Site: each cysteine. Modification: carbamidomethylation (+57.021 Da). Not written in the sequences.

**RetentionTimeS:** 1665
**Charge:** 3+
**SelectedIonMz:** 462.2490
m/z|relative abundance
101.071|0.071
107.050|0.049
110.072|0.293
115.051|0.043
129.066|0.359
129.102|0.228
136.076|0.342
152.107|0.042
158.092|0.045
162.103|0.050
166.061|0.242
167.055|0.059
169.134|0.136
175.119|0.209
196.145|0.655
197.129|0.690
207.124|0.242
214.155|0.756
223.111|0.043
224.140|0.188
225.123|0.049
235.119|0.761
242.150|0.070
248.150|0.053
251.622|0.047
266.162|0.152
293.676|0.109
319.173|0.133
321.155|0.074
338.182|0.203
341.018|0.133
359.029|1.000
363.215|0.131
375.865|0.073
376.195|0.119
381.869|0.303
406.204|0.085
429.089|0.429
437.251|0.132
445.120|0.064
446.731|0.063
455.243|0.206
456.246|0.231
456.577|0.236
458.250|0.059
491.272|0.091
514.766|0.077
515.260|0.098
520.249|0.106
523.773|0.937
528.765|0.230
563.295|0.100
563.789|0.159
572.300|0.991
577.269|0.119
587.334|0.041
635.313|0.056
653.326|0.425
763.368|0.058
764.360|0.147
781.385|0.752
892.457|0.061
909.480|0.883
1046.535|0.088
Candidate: QIPHKQESVYR (secure, 99%)
Chemical formula: C61H97N19O18; Calculated monoisotopic mass: 1383.7259 Da; Matched intensity: 66%; Backbone bonds with an ion: 8 of 10; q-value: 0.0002; Source protein: Uncharacterized protein (PBR_0995, D8DXE7); Residues: 11-21; Neutral mass: 1383.725 Da; Order not fixed by the main ion series: Q1-I2, E7-S8
Ion assignments: {"a1": 101.071, "H immonium": 110.072, "Y immonium": 136.076, "y1-NH3": 158.092, "y1": 175.119, "internal-PH-CO": 207.124, "a2": 214.155, "b2-H2O": 224.140, "b2-NH3": 225.123, "internal-PH": 235.119, "b2": 242.150, "internal-HK": 266.162, "b5-H2O++": 293.676, "y2-NH3": 321.155, "y2": 338.182, "internal-PHK": 363.215, "y9+++": 381.869, "y3": 437.251, "y7-NH3++": 446.731, "y7++": 455.243, "precursor-H2O+++": 456.246, "precursor-NH3+++": 456.577, "b4-H2O": 458.250, "internal-PHKQ": 491.272, "y8-H2O++": 514.766, "y8-NH3++": 515.260, "y8++": 523.773, "y9-H2O++": 563.295, "y9-NH3++": 563.789, "y9++": 572.300, "b5-NH3": 587.334, "y5-H2O": 635.313, "y5": 653.326, "y6-H2O": 763.368, "y6-NH3": 764.360, "y6": 781.385, "y7-NH3": 892.457, "y7": 909.480, "y8": 1046.535}

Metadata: Biological source: Segatella baroniae B14. Conditions of this sample: strain: B14; material: cells; medium: M2-B. Proteins were digested with trypsin. Setup: Q Exactive HF, HCD.